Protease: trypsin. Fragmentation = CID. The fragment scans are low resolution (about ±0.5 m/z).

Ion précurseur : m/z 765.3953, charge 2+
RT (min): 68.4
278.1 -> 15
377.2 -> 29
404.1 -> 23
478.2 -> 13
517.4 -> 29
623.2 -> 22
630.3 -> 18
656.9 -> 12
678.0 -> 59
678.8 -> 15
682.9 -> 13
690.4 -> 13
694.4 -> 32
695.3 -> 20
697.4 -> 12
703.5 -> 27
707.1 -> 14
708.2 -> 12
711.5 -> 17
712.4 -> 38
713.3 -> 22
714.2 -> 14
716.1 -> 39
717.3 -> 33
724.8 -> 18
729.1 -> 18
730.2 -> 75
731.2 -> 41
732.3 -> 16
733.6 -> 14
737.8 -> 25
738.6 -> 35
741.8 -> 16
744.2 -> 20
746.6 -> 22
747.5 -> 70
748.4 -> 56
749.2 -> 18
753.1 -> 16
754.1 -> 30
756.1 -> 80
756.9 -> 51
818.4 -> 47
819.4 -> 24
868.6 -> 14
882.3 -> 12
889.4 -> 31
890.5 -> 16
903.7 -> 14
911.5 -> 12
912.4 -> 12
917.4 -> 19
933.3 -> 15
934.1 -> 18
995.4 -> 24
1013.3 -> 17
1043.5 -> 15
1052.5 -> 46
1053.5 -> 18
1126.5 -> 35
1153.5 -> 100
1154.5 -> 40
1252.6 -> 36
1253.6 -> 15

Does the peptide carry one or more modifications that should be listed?
Nope.

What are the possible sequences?
NYVTYATSLLQEK
Confidence: 99%

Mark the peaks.
278.1: b2, 377.2: b3, 404.1: y3, 478.2: b4, 517.4: y4, 623.2: b5-H2O, 630.3: y5, 717.3: y6, 756.1: precursor-H2O^2+, 818.4: y7, 819.4: y7 M+1, 882.3: b8-H2O, 889.4: y8, 890.5: y8 M+1, 995.4: b9-H2O, 1013.3: b9, 1052.5: y9, 1053.5: y9 M+1, 1126.5: b10, 1153.5: y10, 1154.5: y10 M+1, 1252.6: y11, 1253.6: y11 M+1